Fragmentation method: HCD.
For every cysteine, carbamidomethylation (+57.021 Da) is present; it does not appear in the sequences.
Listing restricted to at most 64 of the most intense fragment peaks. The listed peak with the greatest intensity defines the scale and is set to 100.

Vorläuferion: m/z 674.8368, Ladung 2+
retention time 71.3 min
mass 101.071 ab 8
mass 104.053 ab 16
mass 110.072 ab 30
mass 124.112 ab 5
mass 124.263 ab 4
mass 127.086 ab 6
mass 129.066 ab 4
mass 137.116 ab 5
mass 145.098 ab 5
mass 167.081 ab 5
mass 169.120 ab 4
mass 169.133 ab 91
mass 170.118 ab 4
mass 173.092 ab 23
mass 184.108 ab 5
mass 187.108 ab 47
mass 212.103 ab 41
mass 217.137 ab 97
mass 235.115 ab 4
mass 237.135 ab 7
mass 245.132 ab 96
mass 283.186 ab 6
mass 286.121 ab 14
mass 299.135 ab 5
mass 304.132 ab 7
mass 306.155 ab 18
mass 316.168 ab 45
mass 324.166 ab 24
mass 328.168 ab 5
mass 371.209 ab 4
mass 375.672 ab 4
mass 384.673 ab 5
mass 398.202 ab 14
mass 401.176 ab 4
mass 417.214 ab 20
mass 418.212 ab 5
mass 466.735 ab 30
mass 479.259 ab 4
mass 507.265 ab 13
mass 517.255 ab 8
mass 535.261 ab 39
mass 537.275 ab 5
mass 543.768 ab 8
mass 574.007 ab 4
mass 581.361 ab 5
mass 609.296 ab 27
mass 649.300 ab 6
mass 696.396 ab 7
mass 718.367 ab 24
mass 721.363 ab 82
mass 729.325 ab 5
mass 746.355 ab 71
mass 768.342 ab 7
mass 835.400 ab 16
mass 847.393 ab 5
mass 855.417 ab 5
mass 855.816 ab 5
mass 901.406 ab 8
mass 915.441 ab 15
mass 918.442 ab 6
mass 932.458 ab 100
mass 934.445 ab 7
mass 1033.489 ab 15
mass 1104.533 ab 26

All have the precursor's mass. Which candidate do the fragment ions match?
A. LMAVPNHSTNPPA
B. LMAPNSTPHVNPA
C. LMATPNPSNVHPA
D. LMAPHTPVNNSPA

Answer: C, LMATPNPSNVHPA. How many b and y ions does each candidate match? 8 for A, 7 for B, 14 for C and 6 for D.

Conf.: near certain
Marked peaks: y9 (932.46), a2 (217.14), b2 (245.13), y7 (721.36), y2 (187.11), b3 (316.17), internal-PN (212.10), internal-PSNVH (535.26), imm H (110.07), y9++ (466.74), y12-H2O++ (609.30), y11 (1104.53), y3 (324.17), internal-AT (173.09), b4 (417.21), y3-H2O (306.16), y8 (835.40), imm M (104.05), y10 (1033.49), y9-NH3 (915.44), internal-MAT-H2O (286.12), internal-PSNV (398.20), y11-H2O++ (543.77), y10++ (517.26), internal-VH (237.14), internal-MAT (304.13), y5 (537.28), y8++ (418.21), internal-NPS (299.14), internal-PN-CO (184.11), internal-AT-CO (145.10)